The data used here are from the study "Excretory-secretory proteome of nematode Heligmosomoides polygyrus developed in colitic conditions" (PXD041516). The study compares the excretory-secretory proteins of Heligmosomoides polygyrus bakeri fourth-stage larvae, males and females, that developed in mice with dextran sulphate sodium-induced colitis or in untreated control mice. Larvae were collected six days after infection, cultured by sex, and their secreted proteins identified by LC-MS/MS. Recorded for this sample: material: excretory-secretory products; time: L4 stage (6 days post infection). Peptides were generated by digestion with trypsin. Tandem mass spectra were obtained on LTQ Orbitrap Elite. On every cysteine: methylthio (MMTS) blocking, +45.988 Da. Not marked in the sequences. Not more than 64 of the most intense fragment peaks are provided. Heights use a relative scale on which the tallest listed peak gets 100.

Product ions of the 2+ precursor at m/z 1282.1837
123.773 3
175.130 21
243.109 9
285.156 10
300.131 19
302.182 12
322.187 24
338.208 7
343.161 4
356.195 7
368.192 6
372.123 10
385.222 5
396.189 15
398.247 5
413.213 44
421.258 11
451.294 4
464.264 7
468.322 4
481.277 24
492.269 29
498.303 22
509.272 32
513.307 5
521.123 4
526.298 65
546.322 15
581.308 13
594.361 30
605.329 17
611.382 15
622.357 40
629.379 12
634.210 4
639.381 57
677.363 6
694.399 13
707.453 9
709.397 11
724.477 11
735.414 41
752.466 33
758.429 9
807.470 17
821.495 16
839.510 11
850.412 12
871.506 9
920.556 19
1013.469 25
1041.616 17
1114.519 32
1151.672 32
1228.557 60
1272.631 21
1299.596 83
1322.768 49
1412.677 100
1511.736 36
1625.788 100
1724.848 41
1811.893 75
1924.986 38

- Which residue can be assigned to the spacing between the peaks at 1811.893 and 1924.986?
  The step is 113.093; leucine or isoleucine (L/I) has residue mass 113.084 and matches it.

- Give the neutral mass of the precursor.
  2562.353 Da, found by subtracting 1.00728 from the m/z and multiplying the difference by 2.

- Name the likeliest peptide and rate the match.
  LGNQLLLSVNVLANTYDNEAVFR
Est. probability: 99%

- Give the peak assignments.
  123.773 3 ?
175.130 21 ?
243.109 9 internal NQ
285.156 10 b3
300.131 19 internal GNQ
302.182 12 ?
322.187 24 y2
338.208 7 ?
343.161 4 ?
356.195 7 internal NQL
368.192 6 ?
372.123 10 ?
385.222 5 a4
396.189 15 b4-NH3
398.247 5 ?
413.213 44 b4
421.258 11 y3
451.294 4 ?
464.264 7 ?
468.322 4 ?
481.277 24 ?
492.269 29 ?
498.303 22 a5
509.272 32 b5-NH3
513.307 5 ?
521.123 4 ?
526.298 65 b5
546.322 15 ?
581.308 13 ?
594.361 30 ?
605.329 17 ?
611.382 15 ?
622.357 40 b6-NH3
629.379 12 ?
634.210 4 ?
639.381 57 b6
677.363 6 ?
694.399 13 ?
707.453 9 ?
709.397 11 ?
724.477 11 ?
735.414 41 ?
752.466 33 b7
758.429 9 ?
807.470 17 ?
821.495 16 b8-H2O
839.510 11 ?
850.412 12 y7
871.506 9 ?
920.556 19 b9-H2O
1013.469 25 y8
1041.616 17 ?
1114.519 32 y9
1151.672 32 b11
1228.557 60 y10
1272.631 21 ?
1299.596 83 y11
1322.768 49 ?
1412.677 100 y12
1511.736 36 y13
1625.788 100 y14
1724.848 41 y15
1811.893 75 y16
1924.986 38 y17

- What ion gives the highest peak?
  mz=1412.677; ion=y12; description=the last 12 residues (LANTYDNEAVFR), charge 1+

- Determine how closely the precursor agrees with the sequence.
  The computed m/z is 1282.1794; the error is therefore +3.4 ppm.